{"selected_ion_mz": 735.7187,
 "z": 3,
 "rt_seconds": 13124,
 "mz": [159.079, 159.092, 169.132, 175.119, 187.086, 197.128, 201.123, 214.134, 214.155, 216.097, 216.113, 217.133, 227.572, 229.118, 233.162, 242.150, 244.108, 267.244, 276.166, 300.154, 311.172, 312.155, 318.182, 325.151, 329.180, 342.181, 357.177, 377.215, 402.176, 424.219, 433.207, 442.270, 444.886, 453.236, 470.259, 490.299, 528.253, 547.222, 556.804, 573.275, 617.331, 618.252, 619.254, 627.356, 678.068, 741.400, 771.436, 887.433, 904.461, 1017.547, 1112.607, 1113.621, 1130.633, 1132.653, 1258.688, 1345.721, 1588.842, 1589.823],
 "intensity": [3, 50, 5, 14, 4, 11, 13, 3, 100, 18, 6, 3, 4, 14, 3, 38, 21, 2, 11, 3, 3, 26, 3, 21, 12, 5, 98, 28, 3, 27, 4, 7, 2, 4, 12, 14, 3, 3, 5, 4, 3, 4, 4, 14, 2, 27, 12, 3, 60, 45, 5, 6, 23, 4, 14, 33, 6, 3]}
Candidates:
1. [Carbamidomethyl]-LADLFGWSQLIYNHITTR (confidence 70%)
2. something unlisted (confidence 30%)
Peaks accounted for:
mz,ion
175.12,y1
276.17,y2
377.22,y3
490.30,y4
627.36,y5
741.40,y6
904.46,y7
1017.55,y8
1130.63,y9
1258.69,y10
1345.72,y11
242.15,b2
357.18,b3
470.26,b4
617.33,b5
887.43,y7-NH3
214.16,a2
329.18,a3
201.12,internal DL-CO
216.10,internal SQ
216.11,internal GW-CO
229.12,internal DL
244.11,internal GW
300.15,internal ADL
318.18,internal LFG
402.18,internal WSQ
433.21,internal DLFG
528.25,internal IYNH
159.09,immonium W

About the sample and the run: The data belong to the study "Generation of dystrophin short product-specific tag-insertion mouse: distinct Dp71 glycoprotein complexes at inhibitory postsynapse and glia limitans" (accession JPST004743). This one is from Mus musculus. The peptides result from digestion with trypsin. Run on Q Exactive, fragmented with HCD.